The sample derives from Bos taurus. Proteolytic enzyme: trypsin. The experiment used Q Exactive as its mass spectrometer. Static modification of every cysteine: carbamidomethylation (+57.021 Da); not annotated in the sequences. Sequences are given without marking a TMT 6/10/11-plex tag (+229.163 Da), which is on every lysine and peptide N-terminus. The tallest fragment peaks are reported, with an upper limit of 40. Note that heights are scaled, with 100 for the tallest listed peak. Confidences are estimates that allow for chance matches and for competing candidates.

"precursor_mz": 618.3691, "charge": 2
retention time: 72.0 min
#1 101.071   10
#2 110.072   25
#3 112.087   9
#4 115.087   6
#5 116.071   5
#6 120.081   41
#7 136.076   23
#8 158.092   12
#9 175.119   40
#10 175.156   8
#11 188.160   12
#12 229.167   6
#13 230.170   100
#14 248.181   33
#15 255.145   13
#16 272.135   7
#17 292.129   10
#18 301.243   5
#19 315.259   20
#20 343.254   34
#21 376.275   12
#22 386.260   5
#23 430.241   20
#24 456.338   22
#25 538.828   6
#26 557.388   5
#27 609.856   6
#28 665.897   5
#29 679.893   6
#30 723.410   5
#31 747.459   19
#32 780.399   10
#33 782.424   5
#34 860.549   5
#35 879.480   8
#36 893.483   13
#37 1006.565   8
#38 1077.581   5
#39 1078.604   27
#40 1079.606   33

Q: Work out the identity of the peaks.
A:
| m/z | ion |
|---|---|
| 175.119 | y1 |
| 780.399 | y6 |
| 893.483 | y7 |
| 343.254 | b1 |
| 456.338 | b2 |
| 747.459 | b4 |
| 860.549 | b5 |
| 158.092 | y1-NH3 |
| 272.135 | y2-NH3 |
| 315.259 | a1 |
| 609.856 | precursor-NH3(2+) |
| 101.071 | Q immonium |
| 112.087 | R-NH3 immonium |
| 136.076 | Y immonium |
| 230.170 | whole tag |

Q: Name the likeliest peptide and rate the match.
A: LIYQISNR (almost certain)